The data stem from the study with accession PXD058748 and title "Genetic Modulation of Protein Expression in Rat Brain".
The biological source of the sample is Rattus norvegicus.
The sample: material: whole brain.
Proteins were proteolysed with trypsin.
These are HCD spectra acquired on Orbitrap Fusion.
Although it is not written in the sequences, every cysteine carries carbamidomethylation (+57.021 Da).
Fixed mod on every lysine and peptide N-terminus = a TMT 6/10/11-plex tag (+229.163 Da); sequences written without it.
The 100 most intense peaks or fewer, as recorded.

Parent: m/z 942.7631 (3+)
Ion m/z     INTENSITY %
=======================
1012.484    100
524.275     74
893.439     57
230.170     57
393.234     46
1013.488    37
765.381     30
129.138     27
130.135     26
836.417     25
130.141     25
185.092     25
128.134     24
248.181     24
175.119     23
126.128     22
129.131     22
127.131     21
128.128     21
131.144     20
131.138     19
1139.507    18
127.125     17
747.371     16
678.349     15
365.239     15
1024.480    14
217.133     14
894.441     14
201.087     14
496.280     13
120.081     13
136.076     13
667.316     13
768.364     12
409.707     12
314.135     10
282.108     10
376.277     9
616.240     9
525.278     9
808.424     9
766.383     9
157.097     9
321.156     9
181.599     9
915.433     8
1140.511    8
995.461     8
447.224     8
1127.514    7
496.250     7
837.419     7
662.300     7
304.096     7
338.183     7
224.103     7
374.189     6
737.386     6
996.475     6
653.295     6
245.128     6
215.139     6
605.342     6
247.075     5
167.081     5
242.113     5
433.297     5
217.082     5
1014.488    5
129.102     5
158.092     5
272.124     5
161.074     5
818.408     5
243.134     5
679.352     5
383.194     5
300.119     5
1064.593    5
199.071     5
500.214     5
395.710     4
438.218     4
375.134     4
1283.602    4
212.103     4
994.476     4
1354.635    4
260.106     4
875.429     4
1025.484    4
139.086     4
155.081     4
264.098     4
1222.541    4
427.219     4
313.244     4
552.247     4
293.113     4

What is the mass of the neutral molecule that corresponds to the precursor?
Result 2825.267 Da; calc: (m/z − 1.00728) × 3.

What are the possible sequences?
YMPGSAGMDTTMAGVDPFTGNSAYR - 99%

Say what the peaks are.
120.081 (imm. F), 126.128 (reporter ion), 127.125 (reporter ion), 127.131 (reporter ion), 128.128 (reporter ion), 128.134 (reporter ion), 129.102 (GV-CO internal), 129.131 (reporter ion), 129.138 (reporter ion), 130.135 (reporter ion), 130.141 (reporter ion), 131.138 (reporter ion), 131.144 (reporter ion), 136.076 (imm. Y), 155.081 (PG internal), 157.097 (GV internal), 158.092 (y1-NH3), 175.119 (y1), 199.071 (DT-H2O internal), 217.082 (DT internal), 217.133 (PF-CO internal), 224.103 (PGS-H2O internal), 230.170 (intact tag), 242.113 (PGS internal), 245.128 (PF internal), 247.075 (MD internal), 260.106 (AGM internal), 272.124 (GVD internal), 304.096 (GMD internal), 321.156 (y2-NH3), 338.183 (y2), 365.239 (a1), 375.134 (AGMD internal), 393.234 (b1), 496.250 (y4), 496.280 (a2), 524.275 (b2), 525.278 (b2+i), 667.316 (y6), 678.349 (b4), 679.352 (b4+i), 737.386 (a5), 747.371 (b5-H2O), 765.381 (b5), 766.383 (b5+i), 768.364 (y7), 808.424 (a6), 818.408 (b6-H2O), 836.417 (b6), 837.419 (b6+i), 875.429 (b7-H2O), 893.439 (b7), 894.441 (b7+i), 915.433 (y8), 994.476 (y9-H2O), 995.461 (y9-NH3), 1012.484 (y9), 1013.488 (y9+i), 1014.488 (y9+2i), 1024.480 (b8), 1025.484 (b8+i), 1127.514 (y10), 1139.507 (b9), 1140.511 (b9+i), 1222.541 (b10-H2O), 1283.602 (y12), 1354.635 (y13)

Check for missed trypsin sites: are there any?
Missed sites: 0.

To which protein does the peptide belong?
Phospholipase A-2-activating protein (Plaa, P54319), residues 500 to 524.

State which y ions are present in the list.
y1, y2, y4, y6, y7, y8, y9, y10, y12 and y13.

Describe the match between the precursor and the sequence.
m/z (calc) = 942.7627; error = +0.5 ppm.